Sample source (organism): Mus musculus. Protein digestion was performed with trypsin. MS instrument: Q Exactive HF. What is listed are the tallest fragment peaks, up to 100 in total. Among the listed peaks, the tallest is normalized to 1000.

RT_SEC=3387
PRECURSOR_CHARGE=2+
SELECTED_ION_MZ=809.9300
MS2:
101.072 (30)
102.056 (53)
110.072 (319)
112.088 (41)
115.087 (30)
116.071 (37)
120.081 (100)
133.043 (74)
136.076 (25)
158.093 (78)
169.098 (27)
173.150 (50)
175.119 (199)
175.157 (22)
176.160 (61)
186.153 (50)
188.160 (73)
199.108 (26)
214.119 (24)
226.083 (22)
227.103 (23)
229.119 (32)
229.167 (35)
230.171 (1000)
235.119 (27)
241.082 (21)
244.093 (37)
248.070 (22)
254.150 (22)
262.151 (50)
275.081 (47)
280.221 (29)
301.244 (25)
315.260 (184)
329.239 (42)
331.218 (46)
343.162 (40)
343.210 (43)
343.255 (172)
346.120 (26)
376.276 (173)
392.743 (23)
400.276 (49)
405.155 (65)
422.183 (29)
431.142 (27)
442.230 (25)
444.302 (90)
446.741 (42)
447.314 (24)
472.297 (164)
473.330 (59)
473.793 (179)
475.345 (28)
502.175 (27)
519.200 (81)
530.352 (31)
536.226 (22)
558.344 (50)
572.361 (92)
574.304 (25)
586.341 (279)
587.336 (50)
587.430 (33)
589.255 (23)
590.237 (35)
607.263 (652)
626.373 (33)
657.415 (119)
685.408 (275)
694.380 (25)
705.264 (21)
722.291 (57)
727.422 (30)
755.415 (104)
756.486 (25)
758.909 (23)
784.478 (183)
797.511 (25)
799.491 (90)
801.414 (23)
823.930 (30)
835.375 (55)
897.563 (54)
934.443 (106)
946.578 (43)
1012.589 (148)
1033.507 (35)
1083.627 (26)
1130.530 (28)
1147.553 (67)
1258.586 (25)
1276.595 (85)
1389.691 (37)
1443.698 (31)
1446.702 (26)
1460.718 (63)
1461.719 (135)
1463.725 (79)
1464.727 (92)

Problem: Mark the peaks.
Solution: 102.056 E immonium; 112.088 R-NH3 immonium; 133.043 C(cam) immonium; 158.093 y1-NH3; 175.119 y1; 214.119 int NV; 226.083 int EN-H2O; 229.119 int LD; 230.171 intact tag; 244.093 int EN; 248.070 int C(cam)S; 262.151 y2; 275.081 int NC(cam); 315.260 a1; 343.162 int ENV; 343.255 b1; 346.120 int ANC(cam); 405.155 y3-NH3; 422.183 y3; 442.230 int ENVV; 444.302 a2; 472.297 b2; 519.200 y4-NH3; 536.226 y4; 558.344 a3; 586.341 b3; 589.255 y5-H2O; 590.237 y5-NH3; 607.263 y5; 657.415 a4; 685.408 b4; 705.264 y6-NH3; 722.291 y6; 756.486 a5; 784.478 b5; 801.414 precursor-NH3^2+; 835.375 y7; 897.563 b6; 934.443 y8; 1012.589 b7; 1033.507 y9; 1083.627 b8; 1130.530 y10-NH3; 1147.553 y10; 1258.586 y11-H2O; 1276.595 y11

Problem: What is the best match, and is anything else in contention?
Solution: (tmt)-IENVVLDANC(cam)SR
Match probability: 0.99

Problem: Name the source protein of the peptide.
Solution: Polyadenylate-binding protein-interacting protein 1 (Paip1, Q8VE62), residues 270 to 281.

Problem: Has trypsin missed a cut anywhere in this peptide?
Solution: None.

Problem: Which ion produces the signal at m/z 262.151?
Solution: The identity of the m/z 262.151 peak is y2: the last 2 residues (SR), charge 1+.

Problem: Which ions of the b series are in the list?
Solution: b1, b2, b3, b4, b5, b6, b7 and b8.